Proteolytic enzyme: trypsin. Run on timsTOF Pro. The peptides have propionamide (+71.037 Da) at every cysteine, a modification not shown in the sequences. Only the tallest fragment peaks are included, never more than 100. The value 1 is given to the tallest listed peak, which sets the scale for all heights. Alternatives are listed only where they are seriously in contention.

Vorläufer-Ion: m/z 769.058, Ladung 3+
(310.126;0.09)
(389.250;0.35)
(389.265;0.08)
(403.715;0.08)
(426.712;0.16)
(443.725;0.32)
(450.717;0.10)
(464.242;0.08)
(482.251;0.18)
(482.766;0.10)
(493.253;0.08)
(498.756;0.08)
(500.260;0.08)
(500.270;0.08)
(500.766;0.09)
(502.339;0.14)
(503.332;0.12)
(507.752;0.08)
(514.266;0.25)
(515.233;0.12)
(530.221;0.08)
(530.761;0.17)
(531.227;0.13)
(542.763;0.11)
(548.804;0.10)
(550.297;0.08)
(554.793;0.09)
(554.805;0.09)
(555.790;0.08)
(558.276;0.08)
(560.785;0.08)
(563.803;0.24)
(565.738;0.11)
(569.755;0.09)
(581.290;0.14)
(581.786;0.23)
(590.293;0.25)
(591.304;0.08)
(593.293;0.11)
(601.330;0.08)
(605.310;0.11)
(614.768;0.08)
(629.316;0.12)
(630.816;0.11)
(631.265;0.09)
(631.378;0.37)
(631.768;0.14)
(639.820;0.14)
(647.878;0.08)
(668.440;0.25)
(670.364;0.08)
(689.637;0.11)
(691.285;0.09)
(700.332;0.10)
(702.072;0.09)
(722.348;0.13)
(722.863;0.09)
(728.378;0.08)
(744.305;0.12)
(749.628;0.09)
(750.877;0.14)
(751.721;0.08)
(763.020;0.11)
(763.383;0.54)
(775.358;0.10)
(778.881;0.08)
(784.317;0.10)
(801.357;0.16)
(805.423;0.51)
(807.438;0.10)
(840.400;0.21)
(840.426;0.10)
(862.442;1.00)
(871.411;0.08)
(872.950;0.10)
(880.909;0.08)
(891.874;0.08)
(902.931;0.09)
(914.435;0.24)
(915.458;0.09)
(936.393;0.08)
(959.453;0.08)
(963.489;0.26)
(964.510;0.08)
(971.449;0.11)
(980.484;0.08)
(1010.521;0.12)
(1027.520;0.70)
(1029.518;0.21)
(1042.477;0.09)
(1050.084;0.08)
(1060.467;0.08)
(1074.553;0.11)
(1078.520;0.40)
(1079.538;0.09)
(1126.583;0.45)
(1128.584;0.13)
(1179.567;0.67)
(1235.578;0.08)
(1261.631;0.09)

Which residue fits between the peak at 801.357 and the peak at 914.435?
Here the gap is 113.078, a match for leucine or isoleucine (L/I) with its residue mass of 113.084.

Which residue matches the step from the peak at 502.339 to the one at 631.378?
gap=129.039; residue=glutamate (E); residue mass=129.043

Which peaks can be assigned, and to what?
| m/z | ion |
|---|---|
| 389.250 | y3 +LTR |
| 502.339 | y4 +I |
| 631.378 | y5 +E |
| 805.423 | y6 +C |
| 862.442 | y7 +G |
| 963.489 | y8 +T |
| 482.251 | y8(2+) |
| 1078.520 | y9 +D |
| 1179.567 | y10 +T |
| 590.293 | y10(2+) |
| 639.820 | y11(2+) +V |
| 801.357 | b7 |
| 914.435 | b8 +L |
| 1027.520 | b9 +L |
| 514.266 | b9(2+) |
| 1126.583 | b10 +V |
| 563.803 | b10(2+) |
| 722.348 | b13(2+) +TDT |
| 750.877 | b14(2+) +G |
| 530.761 | y9-18(2+) |
| 581.290 | y10-18(2+) |
| 1261.631 | y11-17 |
| 630.816 | y11-18(2+) |
| 784.317 | b7-17 |
| 554.793 | b10-18(2+) |
| 605.310 | b11-18(2+) |
| 763.383 | parent-17(3+) |

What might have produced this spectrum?
SAQFEHTLLVTDTGCEILTR
Match probability: 99%

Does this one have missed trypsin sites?
None.

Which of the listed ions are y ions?
y3, y4, y5, y6, y7, y8, y9, y10 and y11.

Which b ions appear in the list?
b7, b8, b9, b10, b13 and b14.